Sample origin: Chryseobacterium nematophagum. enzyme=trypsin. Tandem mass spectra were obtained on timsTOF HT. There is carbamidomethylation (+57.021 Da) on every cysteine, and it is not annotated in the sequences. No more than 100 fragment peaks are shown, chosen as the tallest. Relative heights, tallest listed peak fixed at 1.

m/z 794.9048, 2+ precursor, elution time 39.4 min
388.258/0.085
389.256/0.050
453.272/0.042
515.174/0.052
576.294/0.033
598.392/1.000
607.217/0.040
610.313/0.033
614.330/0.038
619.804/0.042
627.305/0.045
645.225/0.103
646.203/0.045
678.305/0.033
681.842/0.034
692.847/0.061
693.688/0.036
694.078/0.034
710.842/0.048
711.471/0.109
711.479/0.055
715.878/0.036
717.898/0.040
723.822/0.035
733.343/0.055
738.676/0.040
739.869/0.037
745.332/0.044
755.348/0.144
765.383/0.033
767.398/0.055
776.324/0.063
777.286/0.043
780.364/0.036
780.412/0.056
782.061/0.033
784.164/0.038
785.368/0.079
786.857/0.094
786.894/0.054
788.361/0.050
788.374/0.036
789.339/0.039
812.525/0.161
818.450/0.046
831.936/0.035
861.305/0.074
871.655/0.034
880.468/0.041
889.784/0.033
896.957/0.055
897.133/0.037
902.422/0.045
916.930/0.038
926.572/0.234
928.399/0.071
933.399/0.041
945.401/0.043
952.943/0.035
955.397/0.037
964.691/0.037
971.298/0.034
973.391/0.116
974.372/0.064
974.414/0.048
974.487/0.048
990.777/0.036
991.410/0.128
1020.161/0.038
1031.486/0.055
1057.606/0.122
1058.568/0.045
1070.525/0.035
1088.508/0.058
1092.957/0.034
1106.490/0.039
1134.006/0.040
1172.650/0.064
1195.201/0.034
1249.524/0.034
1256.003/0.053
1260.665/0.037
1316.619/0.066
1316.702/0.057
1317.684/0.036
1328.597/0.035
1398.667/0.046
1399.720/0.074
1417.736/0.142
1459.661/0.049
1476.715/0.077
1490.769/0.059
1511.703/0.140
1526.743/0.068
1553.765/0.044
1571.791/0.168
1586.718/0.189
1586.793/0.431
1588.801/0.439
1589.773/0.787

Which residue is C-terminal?
K (lysine).

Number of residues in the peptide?
16 residues long.

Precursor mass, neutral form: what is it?
It is 1587.795 Da, since (m/z − 1.00728) × 2 gives that value.

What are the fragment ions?
y4: 388.258
y6 +PI: 598.392
y7 +I: 711.479
y8 +T: 812.525
y9 +N: 926.572
y10 +M: 1057.606
y11 +D: 1172.650
y13 +GS: 1316.702
y14 +T: 1417.736
b8: 777.286
b10 +TI: 991.410
y14-H2O: 1399.720
b6-NH3: 515.174
b7-H2O: 645.225
b7-NH3: 646.203
b9-NH3: 861.305
b10-H2O: 973.391
b10-NH3: 974.372
prec: 1588.801

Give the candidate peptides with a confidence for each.
GNTGSDMNTIPIGAIK (secure, 99%)

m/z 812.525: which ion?
The signal at m/z 812.525 is annotated y8: the last 8 residues (TIPIGAIK), charge 1+.

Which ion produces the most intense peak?
That's y6 at m/z 598.392, in other words the last 6 residues (PIGAIK), charge 1+.

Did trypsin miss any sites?
Missed cleavages: none.

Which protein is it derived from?
TonB-dependent receptor (D1631_03915, A0A3M7TG01), residues 133 to 148 (other genes whose proteins hold it: 1).